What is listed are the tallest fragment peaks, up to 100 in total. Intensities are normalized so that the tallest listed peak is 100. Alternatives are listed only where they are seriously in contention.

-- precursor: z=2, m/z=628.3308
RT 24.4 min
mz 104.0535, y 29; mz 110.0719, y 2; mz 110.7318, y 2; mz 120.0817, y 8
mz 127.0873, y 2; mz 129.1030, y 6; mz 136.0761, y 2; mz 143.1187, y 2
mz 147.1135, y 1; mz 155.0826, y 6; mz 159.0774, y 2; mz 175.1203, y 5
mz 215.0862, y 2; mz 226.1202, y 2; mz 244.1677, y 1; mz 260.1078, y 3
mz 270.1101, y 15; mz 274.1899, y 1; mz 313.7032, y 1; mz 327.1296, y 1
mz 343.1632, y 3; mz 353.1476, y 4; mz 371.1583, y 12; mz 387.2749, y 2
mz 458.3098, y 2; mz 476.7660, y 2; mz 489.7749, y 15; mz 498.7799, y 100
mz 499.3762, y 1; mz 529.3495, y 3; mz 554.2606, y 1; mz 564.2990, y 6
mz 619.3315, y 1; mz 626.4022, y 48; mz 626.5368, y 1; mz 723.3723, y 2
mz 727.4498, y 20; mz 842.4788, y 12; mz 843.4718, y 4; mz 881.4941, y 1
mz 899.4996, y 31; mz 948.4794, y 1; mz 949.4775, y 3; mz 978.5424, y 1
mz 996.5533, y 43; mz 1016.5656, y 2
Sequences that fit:
- AGMPGDTPAALVR (almost certain)
Modifications: none
Monoisotopic mass: 1254.6391 Da
Mass error: +6.4 ppm
Share of listed intensity explained: 87%
Protein match: uroporphyrinogen-III C-methyltransferase (cobA, A0A4P6HFI2)
Position in protein: 186-198
Precursor neutral mass: 1254.647 Da
Interpreted peaks:
y1 175.12
y2 274.19
y3 387.27
y4 458.31
y5 529.35
y6 626.40
y6++ 313.70
y7 727.45
y8 842.48
y9 899.50
y10 996.55
y10++ 498.78
y11++ 564.30
b3 260.11
y9-H2O 881.49
y10-H2O 978.54
y10-H2O++ 489.77
parent-H2O++ 619.33
int PG-CO 127.09
int PG 155.08
int PGD 270.11
int PGDT 371.16
imm M 104.05

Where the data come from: Mid-exponential cells pelleted, sonicated, reduced (DTT), urea-denatured, acrylamide-alkylated, protein aggregation capture on magnetic beads, on-bead trypsin digestion, C8 cleanup; label-free nLC-MS/MS on Orbitrap Exploris 480. Sample conditions: material: cells; genotype: wild type; treatment: electron donor: methanol; dose: 20 mM; medium: sulfate basal medium with cobalt and vitamin B12; time: mid-exponential phase. Protease used: trypsin. The spectra come from Orbitrap Exploris 480, and fragmentation was by HCD.